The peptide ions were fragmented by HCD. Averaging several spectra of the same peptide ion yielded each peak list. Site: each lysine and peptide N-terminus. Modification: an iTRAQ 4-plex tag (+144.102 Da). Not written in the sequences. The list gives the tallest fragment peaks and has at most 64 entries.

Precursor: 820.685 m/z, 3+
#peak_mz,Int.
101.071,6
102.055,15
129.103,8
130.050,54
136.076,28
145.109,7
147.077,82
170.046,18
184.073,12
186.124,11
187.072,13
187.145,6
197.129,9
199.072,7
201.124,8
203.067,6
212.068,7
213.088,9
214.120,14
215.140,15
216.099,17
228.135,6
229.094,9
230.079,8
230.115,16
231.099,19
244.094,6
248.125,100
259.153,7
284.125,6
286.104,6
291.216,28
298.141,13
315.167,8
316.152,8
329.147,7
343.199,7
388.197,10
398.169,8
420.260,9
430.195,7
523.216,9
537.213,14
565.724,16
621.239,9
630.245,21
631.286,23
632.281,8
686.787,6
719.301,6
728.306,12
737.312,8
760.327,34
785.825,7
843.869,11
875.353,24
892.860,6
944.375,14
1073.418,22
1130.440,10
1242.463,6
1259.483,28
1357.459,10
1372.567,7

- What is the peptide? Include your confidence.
  NEENEDS(ph)EGELTNVDSIITQ, 0.99

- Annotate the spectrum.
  {"immonium Q": 101.071, "immonium E": 102.055, "y_1-NH3": 130.050, "whole tag": 145.109, "y_1": 147.077, "int NV-CO": 186.124, "int EG": 187.072, "int LT-CO": 187.145, "int LT-H2O": 197.129, "int SI": 201.124, "int DS": 203.067, "int NV": 214.120, "int LT": 215.140, "int TN": 216.099, "y_2-H2O": 230.115, "y_2-NH3": 231.099, "int EN": 244.094, "y_2": 248.125, "b_1": 259.153, "int DSI-H2O": 298.141, "int TNV": 315.167, "int DSI": 316.152, "int NVD": 329.147, "y_3-H2O": 343.199, "b_2": 388.197, "int TNVD": 430.195, "b_4": 631.286, "b_4 13C": 632.281, "b_5": 760.327, "b_6": 875.353, "b_7-H3PO4": 944.375, "b_8-H3PO4": 1073.418, "b_9-H3PO4": 1130.440, "b_10-H3PO4": 1259.483, "b_10": 1357.459, "b_11-H3PO4": 1372.567}